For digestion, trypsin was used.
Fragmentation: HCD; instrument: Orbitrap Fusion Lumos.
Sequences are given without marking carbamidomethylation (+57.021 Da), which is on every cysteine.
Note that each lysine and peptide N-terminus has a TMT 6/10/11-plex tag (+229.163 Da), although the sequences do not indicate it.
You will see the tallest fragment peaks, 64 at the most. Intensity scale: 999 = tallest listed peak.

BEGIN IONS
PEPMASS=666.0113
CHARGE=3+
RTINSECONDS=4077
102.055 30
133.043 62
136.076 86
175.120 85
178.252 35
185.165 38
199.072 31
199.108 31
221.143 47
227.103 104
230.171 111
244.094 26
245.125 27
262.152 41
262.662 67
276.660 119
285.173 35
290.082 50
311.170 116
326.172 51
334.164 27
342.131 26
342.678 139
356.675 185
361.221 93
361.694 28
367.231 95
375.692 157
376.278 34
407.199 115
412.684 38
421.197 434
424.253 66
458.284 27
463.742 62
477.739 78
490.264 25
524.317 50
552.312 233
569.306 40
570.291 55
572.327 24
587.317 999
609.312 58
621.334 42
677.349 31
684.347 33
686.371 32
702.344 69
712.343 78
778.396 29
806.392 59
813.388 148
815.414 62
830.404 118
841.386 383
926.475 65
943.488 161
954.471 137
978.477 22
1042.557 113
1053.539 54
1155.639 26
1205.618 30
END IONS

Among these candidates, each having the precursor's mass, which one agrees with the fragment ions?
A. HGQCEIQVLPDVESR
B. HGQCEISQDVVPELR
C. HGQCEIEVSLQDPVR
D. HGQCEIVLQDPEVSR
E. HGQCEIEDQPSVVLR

Best fit: D
Number of matched b and y ions: 17 for A, 14 for B, 15 for C, 21 for D and 14 for E.

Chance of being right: 99%
Ion assignments:
102.055: immonium E
133.043: immonium C(cam)
175.120: y1
199.108: int PE-CO
227.103: int PE
230.171: cleaved tag
244.094: int QD
245.125: y2-NH3
262.152: y2
276.660: b3++
290.082: int CE
326.172: int PEV
342.131: int DPE
356.675: b4++
361.221: y3
367.231: b1
412.684: b5-NH3++
421.197: b5++
424.253: b2
477.739: b6++
490.264: y4
524.317: a3
552.312: b3
569.306: y5-H2O
570.291: y5-NH3
587.317: y5
684.347: a4
702.344: y6
712.343: b4
806.392: y14-H2O++
813.388: a5
830.404: y7
841.386: b5
926.475: a6
943.488: y8
954.471: b6
1042.557: y9
1053.539: b7
1155.639: y10